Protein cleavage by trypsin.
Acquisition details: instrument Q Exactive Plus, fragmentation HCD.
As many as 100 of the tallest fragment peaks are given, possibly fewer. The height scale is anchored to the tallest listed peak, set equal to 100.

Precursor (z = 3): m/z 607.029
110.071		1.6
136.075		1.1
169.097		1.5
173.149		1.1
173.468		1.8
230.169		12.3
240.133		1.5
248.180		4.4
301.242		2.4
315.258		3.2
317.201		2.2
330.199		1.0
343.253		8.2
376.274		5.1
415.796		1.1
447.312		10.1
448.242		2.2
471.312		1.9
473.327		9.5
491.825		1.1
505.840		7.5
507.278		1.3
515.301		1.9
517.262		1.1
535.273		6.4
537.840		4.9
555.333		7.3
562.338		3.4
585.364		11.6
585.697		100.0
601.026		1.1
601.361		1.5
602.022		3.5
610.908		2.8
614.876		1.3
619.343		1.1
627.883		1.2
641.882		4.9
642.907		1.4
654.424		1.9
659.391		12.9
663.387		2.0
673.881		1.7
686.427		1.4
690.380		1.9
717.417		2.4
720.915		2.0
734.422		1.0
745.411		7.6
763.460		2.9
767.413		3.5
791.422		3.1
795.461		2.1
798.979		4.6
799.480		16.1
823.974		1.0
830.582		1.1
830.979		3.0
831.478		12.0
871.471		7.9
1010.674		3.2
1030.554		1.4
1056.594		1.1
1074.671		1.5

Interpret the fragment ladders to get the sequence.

Neutral precursor mass: 1818.065 Da, from m/z 607.029 at charge 3+.

Start at 19.018 (water plus a proton) and follow the y series from the C-terminus:
y1 376.274: +357.256 = K(+229.16)
y2 473.327: +97.053 = P
y3 830.582: +357.255 = K(+229.16)
y5 1074.671: +244.089 = a gap that fits D + E, or M(+15.99) + P (order open)
Spacing between the final y ion and MH+: 744.40 = an unresolved gap

b series from the N-terminal end, starting value H+ (1.007):
b1 317.201: +316.194 = S with the terminal +229.16
b2 448.242: +131.041 = M
b3 535.273: +87.031 = S
b5 745.411: +210.138 = a gap that fits L/I + P (order open)

Result: [TMT6plex]-SMS<gap 210.138><gap 244.089>K[TMT6plex]PK[TMT6plex], incomplete where a mass is shown.

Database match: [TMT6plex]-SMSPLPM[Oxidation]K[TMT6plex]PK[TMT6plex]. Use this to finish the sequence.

PL weighs 210.137, for the gap of 210.138.
PM[Oxidation] weighs 244.088, for the gap of 244.089.
The whole peptide comes to 1818.072 Da, against 1818.065 measured.

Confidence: 99%
Fragment ions:
| m/z | ion |
|---|---|
| 585.697 | parent-CH4SO+++ |
| 230.169 | tag ion |
| 473.327 | y2 |
| 745.411 | b5 |
| 505.840 | y5-CH4SO++ |
| 535.273 | b3 |
| 376.274 | y1 |
| 537.840 | y5++ |
| 1010.674 | y5-CH4SO |
| 610.908 | y7-CH4SO++ |
| 717.417 | a5 |
| 448.242 | b2 |
| 317.201 | b1 |
| 654.424 | y8-CH4SO++ |
| 673.881 | b8++ |
| 1074.671 | y5 |
| 601.361 | parent-H2O+++ M+1 |
| 686.427 | y8++ |
| 642.907 | y7++ |
| 507.278 | a3 |
| 601.026 | parent-H2O+++ |
| 517.262 | b3-H2O |
| 830.582 | y3 |
| 415.796 | y3++ |